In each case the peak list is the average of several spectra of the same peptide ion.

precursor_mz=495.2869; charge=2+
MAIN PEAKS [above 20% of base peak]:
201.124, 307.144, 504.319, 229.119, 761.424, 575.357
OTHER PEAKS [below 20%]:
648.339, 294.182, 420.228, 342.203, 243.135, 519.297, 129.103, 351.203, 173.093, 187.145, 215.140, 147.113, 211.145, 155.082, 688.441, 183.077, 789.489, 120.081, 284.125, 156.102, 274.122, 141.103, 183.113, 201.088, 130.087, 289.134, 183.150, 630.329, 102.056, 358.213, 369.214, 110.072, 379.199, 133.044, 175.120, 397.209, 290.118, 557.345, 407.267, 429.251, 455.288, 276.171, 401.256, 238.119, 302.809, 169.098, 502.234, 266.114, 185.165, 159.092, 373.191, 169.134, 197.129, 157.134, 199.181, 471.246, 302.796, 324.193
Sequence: EATLAPLFK
How sure: 0.99
Mods: none | Elemental formula: C47H76N10O13 | Calculated mass: 988.5593 Da | Intensity explained: 29% | Bonds covered: 7 of 8
Interpreted peaks: 102.056 [a1], 120.081 [Imm-F], 129.103 [y1-H2O], 130.087 [y1-NH3], 147.113 [y1], 173.093 [a2], 183.077 [b2-H2O], 201.088 [b2], 276.171 [y2-H2O], 284.125 [b3-H2O], 294.182 [y2], 358.213 [internal PLF], 397.209 [b4-H2O], 407.267 [y3], 429.251 [internal APLF], 504.319 [y4], 575.357 [y5], 688.441 [y6], 789.489 [y7]

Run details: Organism of origin: Escherichia coli. The spectra were recorded with HCD fragmentation.